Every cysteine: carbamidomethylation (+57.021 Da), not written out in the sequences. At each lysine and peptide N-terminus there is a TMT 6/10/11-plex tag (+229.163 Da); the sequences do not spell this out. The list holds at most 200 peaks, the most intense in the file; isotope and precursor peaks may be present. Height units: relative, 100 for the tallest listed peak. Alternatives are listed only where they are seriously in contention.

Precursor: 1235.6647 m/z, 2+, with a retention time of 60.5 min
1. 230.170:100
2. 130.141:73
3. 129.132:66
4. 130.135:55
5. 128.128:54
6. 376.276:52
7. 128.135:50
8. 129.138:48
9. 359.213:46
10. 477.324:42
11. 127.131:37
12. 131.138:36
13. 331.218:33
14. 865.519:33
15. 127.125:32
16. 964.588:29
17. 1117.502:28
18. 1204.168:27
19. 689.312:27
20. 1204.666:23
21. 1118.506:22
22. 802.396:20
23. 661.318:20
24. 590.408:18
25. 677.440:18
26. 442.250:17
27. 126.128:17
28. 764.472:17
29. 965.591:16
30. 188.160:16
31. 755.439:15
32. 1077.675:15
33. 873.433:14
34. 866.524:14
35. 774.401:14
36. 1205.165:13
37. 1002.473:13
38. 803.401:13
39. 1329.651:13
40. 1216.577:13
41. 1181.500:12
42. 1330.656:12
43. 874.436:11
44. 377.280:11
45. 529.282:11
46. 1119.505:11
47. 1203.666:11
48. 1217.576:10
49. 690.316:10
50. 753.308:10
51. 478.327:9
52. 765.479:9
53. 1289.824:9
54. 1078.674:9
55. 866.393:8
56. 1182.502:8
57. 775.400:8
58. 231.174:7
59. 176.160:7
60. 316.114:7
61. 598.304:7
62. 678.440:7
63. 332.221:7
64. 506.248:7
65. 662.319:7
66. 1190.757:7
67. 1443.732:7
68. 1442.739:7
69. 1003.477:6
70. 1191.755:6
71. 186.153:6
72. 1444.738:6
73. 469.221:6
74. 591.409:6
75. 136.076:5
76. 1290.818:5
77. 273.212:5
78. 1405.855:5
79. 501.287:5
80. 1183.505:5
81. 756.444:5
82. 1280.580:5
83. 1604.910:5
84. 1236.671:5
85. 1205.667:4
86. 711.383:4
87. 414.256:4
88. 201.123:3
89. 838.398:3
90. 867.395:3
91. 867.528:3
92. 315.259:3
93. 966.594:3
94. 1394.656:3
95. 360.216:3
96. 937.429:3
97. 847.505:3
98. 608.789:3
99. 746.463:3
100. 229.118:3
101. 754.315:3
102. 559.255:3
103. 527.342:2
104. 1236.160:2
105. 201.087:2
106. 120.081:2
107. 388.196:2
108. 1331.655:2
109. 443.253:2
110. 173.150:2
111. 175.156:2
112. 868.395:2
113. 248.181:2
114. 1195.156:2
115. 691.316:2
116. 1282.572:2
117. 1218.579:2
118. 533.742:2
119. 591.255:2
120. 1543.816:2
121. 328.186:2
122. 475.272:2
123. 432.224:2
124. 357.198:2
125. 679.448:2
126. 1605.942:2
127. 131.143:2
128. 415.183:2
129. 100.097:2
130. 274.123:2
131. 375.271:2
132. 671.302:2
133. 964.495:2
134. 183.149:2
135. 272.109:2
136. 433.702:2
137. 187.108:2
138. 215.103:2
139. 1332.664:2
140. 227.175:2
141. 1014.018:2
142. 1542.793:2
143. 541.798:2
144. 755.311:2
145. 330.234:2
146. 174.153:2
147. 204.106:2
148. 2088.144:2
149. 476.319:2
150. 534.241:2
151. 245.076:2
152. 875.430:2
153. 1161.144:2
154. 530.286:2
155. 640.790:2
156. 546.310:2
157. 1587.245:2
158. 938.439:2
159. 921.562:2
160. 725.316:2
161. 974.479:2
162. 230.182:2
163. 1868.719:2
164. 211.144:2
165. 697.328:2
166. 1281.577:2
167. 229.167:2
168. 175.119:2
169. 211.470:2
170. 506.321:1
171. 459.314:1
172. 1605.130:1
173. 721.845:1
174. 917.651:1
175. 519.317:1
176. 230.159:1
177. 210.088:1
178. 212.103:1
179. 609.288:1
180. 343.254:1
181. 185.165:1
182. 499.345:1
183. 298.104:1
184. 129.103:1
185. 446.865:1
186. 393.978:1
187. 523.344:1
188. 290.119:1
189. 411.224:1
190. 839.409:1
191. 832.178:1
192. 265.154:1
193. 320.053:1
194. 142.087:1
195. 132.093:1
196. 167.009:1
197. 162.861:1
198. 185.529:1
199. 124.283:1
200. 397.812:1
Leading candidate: EM[Oxidation]SCIAEDVIIVTSSLTK
Conf.: very strong
Formula: C100[13C]8H186N22[15N]2O36S2; Mass error: +1.5 ppm; Cleavages seen: 15 of 17; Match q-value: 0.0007; From protein: Coatomer subunit gamma-1 (Copg1, Q9QZE5); Taxon: Mus musculus; Precursor neutral mass: 2469.315 Da; Order taken from the database: S3-C4, E7-D8
Assignments: intact tag = 230.170 | reporter ion = 130.141 | reporter ion = 129.132 | reporter ion = 130.135 | reporter ion = 128.128 | y1 = 376.276 | reporter ion = 128.135 | reporter ion = 129.138 | b1 = 359.213 | y2 = 477.324 | reporter ion = 127.131 | reporter ion = 131.138 | a1 = 331.218 | y6 = 865.519 | reporter ion = 127.125 | y7 = 964.588 | b8-CH4SO = 1117.502 | prec-CH4SO++ M+1 = 1204.168 | b4-CH4SO = 689.312 | prec-CH4SO++ M+2 = 1204.666 | b8-CH4SO M+1 = 1118.506 | b5-CH4SO = 802.396 | y3 = 590.408 | y4 = 677.440 | b2-CH4SO = 442.250 | reporter ion = 126.128 | y5 = 764.472 | y7 M+1 = 965.591 | y8 = 1077.675 | b6-CH4SO = 873.433 | y6 M+1 = 866.524 | prec-CH4SO++ M+3 = 1205.165 | b7-CH4SO = 1002.473 | b5-CH4SO M+1 = 803.401 | b10-CH4SO = 1329.651 | b9-CH4SO = 1216.577 | b8 = 1181.500 | b10-CH4SO M+1 = 1330.656 | b6-CH4SO M+1 = 874.436 | y1 M+1 = 377.280 | b3-CH4SO = 529.282 | b8-CH4SO M+2 = 1119.505 | prec-CH4SO++ = 1203.666 | b9-CH4SO M+1 = 1217.576 | b4-CH4SO M+1 = 690.316 | b4 = 753.308 | y2 M+1 = 478.327 | y5 M+1 = 765.479 | y10 = 1289.824 | y8 M+1 = 1078.674 | b5 = 866.393 | b8 M+1 = 1182.502 | intact tag M+1 = 231.174 | internal AED = 316.114 | y4 M+1 = 678.440 | a1 M+1 = 332.221 | b2 = 506.248 | y9 = 1190.757 | b11-CH4SO M+1 = 1443.732 | b11-CH4SO = 1442.739 | b7-CH4SO M+1 = 1003.477 | y9 M+1 = 1191.755 | b11-CH4SO M+2 = 1444.738 | y3 M+1 = 591.409 | y10 M+1 = 1290.818 | b8 M+2 = 1183.505 | b9 = 1280.580 | internal VT = 201.123 | a5 = 838.398 | b5 M+1 = 867.395 | y6 M+2 = 867.528 | y7 M+2 = 966.594 | b1 M+1 = 360.216 | b6 = 937.429 | y6-H2O = 847.505 | y5-H2O = 746.463 | b4 M+1 = 754.315 | internal AE = 201.087 | b10-CH4SO M+2 = 1331.655 | b2-CH4SO M+1 = 443.253 | b5 M+2 = 868.395 | b4-CH4SO M+2 = 691.316 | b9 M+2 = 1282.572 | b9-CH4SO M+2 = 1218.579 | internal DVI = 328.186 | y4 M+2 = 679.448 | reporter ion = 131.143 | internal AEDV = 415.183 | internal CI = 274.123 | internal DV-CO = 187.108 | internal DV = 215.103 | b10-CH4SO M+3 = 1332.664 | internal II = 227.175 | internal ED = 245.076 | b3-CH4SO M+1 = 530.286 | b6 M+1 = 938.439 | a4 = 725.316 | b9 M+1 = 1281.577 | y2-H2O = 459.314 | internal AED-H2O = 298.104

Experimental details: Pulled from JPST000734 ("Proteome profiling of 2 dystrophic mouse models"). The biological source of the sample is Mus musculus. Conditions of this sample: strain: C57BL/6 background; material: tibialis anterior muscle; health: mixed: healthy and Duchenne muscular dystrophy models; time: 16 weeks of age; multiplexed genotypes: wild type, mdx, mdx52 (3 mice each); fraction: IEF fraction 25. Digestion: trypsin. Run on Q Exactive, fragmented with HCD.